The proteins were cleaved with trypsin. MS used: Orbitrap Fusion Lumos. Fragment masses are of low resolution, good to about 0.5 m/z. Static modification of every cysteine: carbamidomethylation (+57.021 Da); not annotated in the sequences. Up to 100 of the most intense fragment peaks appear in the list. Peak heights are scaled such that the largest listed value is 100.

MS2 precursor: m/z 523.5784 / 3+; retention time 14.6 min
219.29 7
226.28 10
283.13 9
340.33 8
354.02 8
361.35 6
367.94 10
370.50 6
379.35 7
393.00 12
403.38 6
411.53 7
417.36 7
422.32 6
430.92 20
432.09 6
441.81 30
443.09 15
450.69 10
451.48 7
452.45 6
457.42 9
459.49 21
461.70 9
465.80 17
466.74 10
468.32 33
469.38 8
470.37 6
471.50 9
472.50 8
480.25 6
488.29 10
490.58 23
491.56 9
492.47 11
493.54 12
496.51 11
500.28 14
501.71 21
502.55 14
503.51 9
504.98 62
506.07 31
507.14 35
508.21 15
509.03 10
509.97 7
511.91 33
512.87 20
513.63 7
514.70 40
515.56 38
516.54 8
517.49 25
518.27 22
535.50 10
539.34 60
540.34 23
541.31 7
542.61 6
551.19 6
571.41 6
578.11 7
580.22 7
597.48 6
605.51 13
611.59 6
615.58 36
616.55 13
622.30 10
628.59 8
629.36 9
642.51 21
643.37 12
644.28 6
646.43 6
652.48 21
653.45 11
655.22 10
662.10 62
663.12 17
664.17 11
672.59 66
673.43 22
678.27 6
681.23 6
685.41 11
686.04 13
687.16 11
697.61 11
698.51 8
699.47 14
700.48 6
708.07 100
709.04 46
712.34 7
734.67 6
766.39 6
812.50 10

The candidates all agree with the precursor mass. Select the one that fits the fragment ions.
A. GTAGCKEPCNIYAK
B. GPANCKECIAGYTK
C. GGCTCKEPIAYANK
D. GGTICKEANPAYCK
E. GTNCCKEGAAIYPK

Best fit: B

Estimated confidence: 0.99
Peaks accounted for: b3 226.28; b4 340.33; b7²⁺ 379.35; b8²⁺ 459.49; y4 468.32; y4 13C 469.38; y8²⁺ 471.50; b5 500.28; y13³⁺ 504.98; y9²⁺ 535.50; y5 539.34; y5 13C 540.34; y10²⁺ 615.58; y6 652.48; y6 13C 653.45; y11²⁺ 672.59; y12²⁺ 708.07; y7 812.50